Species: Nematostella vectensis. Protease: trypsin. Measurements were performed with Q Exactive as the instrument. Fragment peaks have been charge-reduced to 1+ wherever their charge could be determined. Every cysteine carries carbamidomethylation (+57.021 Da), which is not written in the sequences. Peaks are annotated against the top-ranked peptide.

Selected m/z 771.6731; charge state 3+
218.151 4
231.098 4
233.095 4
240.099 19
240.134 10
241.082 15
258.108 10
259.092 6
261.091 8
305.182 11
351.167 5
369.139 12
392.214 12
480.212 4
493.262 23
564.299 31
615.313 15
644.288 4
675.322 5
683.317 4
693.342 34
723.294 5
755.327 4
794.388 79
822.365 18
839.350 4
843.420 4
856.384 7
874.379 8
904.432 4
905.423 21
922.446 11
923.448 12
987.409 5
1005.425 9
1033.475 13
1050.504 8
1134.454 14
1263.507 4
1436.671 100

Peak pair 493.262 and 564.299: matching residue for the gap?
The two peaks differ by 71.037; this matches alanine (A), residue mass 71.037.

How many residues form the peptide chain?
Number of residues: 20.

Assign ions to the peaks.
y8 = 794.388, y7 = 693.342, y6 = 564.299, y5 = 493.262, y9-NH3 = 905.423, internal EQ-H2O = 240.099, internal EE-H2O = 241.082, b9 = 1134.454, y10-NH3 = 1033.475, y4 = 392.214, y9 isotope = 923.448, y9 = 922.446, y3 = 305.182, b2-H2O = 240.134, internal EQ = 258.108, b8 = 1005.425, y10 = 1050.504, b7 = 874.379, internal ME = 261.091, internal EE = 259.092, b8-H2O = 987.409, internal TM = 233.095, y9-H2O = 904.432, internal ET = 231.098, y2 = 218.151, b10 = 1263.507, b5 = 644.288, b6-H2O = 755.327

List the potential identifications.
EKEQEETMEEQQTEATSSAK
Certainty: very strong
Next best: none

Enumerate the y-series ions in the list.
y2, y3, y4, y5, y6, y7, y8, y9 and y10.